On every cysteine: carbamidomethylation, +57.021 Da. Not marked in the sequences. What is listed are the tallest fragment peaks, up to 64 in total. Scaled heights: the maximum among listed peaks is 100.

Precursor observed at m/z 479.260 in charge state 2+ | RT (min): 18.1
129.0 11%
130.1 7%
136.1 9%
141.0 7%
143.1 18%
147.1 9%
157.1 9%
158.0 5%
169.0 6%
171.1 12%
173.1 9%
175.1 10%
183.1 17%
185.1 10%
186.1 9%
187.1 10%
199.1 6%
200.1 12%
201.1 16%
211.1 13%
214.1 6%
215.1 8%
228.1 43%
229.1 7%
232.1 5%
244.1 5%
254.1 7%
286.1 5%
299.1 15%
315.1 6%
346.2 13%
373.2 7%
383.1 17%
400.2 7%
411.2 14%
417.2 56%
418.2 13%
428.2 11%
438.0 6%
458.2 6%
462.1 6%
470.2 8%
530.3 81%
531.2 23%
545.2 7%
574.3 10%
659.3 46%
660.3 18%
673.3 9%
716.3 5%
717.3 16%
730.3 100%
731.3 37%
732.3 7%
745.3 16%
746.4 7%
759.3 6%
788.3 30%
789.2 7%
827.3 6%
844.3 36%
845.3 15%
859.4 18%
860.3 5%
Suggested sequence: LNAEIANGR
Posterior probability: 0.50
Alternatives: LNAELANGR 0.50
Leucine and isoleucine cannot be told apart here.
Assignments, taking the likeliest candidate: 157.1 (y1-H2O), 175.1 (y1), 200.1 (a2), 211.1 (b2-NH3), 214.1 (y2-H2O), 215.1 (y2-NH3), 228.1 (b2), 232.1 (y2), 299.1 (b3), 346.2 (y3), 411.2 (b4-NH3), 417.2 (y4), 418.2 (y4 13C), 428.2 (b4), 470.2 (precursor-H2O++), 530.3 (y5), 531.2 (y5 13C), 659.3 (y6), 660.3 (y6 13C), 730.3 (y7), 731.3 (y7 13C), 827.3 (y8-NH3), 844.3 (y8), 845.3 (y8 13C)

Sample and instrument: Protease: trypsin. Mass spectrometer: Orbitrap Fusion. Expect fragment mass errors of up to 0.5 m/z.